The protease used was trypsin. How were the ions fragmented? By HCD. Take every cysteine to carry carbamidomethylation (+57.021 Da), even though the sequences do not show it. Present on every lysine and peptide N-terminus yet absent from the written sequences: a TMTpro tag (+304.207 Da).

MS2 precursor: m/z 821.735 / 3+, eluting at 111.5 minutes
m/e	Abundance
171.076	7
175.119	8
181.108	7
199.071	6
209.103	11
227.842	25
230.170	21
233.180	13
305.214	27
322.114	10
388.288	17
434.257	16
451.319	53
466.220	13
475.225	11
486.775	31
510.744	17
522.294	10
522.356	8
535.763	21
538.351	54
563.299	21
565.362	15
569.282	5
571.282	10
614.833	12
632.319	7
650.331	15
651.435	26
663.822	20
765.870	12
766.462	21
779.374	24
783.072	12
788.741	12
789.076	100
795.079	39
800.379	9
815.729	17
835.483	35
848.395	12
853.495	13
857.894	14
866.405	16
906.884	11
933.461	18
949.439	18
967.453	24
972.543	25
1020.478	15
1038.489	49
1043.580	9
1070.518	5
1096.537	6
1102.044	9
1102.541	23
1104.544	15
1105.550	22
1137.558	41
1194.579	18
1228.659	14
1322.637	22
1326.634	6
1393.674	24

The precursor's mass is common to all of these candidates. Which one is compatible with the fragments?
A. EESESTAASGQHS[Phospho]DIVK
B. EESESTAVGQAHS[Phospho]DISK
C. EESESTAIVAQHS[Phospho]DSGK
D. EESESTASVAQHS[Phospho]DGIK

Chosen: B (EESESTAVGQAHS[Phospho]DISK). How many b and y ions does each candidate match? 8 for A, 23 for B, 8 for C and 8 for D.

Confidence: 0.99
Fragment annotation:
ion	m/z
p-H3PO4+++	789.076
y2+	538.351
y1+	451.319
b7+	1038.489
b8+	1137.558
y5-H3PO4+	835.483
y6-H3PO4++	486.775
intact tag	305.214
y3+	651.435
y6-H3PO4+	972.543
b11+	1393.674
b4+	779.374
b6+	967.453
b10+	1322.637
y4+	766.462
y6++	535.763
b2+	563.299
y9++	663.822
y5+	933.461
b9+	1194.579
b6-H2O+	949.439
p-H2O+++	815.729
b1+	434.257
b5+	866.405
b3+	650.331
b7-H2O+	1020.478
b14-H3PO4++	857.894
y9-H3PO4+	1228.659
y9-H3PO4++	614.833
b12++	765.870
b5-H2O+	848.395
int AH	209.103
b14++	906.884
y7-H3PO4++	522.294
y7++	571.282
b13-H3PO4++	800.379
y7-H3PO4+	1043.580
b3-H2O+	632.319
int AH-CO	181.108
y9+	1326.634
y6+	1070.518